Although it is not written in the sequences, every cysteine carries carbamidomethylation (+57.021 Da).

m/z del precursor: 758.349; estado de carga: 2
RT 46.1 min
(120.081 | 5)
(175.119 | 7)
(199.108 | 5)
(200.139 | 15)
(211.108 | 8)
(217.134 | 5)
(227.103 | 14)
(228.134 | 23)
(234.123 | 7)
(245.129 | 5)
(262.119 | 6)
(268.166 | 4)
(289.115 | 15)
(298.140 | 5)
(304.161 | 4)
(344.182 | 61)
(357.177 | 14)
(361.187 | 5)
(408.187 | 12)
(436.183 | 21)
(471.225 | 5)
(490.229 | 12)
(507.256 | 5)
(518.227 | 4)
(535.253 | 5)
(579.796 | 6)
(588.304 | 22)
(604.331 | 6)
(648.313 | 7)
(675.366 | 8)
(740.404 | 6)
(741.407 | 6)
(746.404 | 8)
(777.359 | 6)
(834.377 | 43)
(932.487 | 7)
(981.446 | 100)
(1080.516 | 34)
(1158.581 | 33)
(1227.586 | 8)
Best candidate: SSNFVFGENMVER, probability 0.99
Cleavages seen: 8 of 12
Taxon: Homo sapiens
Order not shown by the fragments: S1-N3, N9-V11
Identified fragments:
  120.081 immonium F
  175.119 y1
  234.123 NF-CO internal
  262.119 NF internal
  289.115 b3
  304.161 y2
  361.187 NFV internal
  408.187 a4
  436.183 b4
  507.256 a5
  518.227 b5-NH3
  535.253 b5
  648.313 y5
  777.359 y6
  834.377 y7
  981.446 y8
  1080.516 y9
  1227.586 y10

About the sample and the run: The sample was prepared from Homo sapiens. Ions fragmented via HCD.